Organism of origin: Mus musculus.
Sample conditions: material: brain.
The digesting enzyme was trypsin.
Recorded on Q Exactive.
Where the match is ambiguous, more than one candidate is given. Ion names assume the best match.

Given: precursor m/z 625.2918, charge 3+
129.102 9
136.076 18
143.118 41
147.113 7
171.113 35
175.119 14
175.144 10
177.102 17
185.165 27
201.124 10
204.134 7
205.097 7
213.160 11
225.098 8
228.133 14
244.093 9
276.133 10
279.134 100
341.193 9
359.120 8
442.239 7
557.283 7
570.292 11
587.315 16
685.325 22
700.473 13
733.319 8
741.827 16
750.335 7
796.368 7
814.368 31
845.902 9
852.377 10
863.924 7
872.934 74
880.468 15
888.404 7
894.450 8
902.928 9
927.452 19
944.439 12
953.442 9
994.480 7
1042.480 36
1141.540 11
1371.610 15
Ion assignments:
129.102  y(1)-18
143.118  a(2)
147.113  y(1)
171.113  b(2)
177.102  internal-GF-28
204.134  y(2)
205.097  internal-GF
228.133  b(3)
244.093  internal-QD
276.133  internal-FQ
341.193  y(3)
359.120  internal-QDD
442.239  y(4)
570.292  y(5)
685.325  y(6)
733.319  b(7)
741.827  y(13)-17(2+)
750.335  y(13)(2+)
796.368  y(7)-18
814.368  y(7)
852.377  y(15)(2+)
927.452  y(8)
1042.480  y(9)
1141.540  y(10)
1371.610  y(12)
Candidates, best first:
1) VAGFQDDVDIEDQTHGK (0.99)
Chemical formula: C79H120N22O31; Calculated mass: 1872.8490 Da; Precursor error: +2.4 ppm; Bonds covered: 14 of 16; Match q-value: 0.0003; Protein match: Rab-like protein 6 (Rabl6, Q5U3K5); Position in protein: 450-466; Observed mass: 1872.854 Da; Cleavage: one end was not made by the enzyme; Order not fixed by the main ion series: V1-A2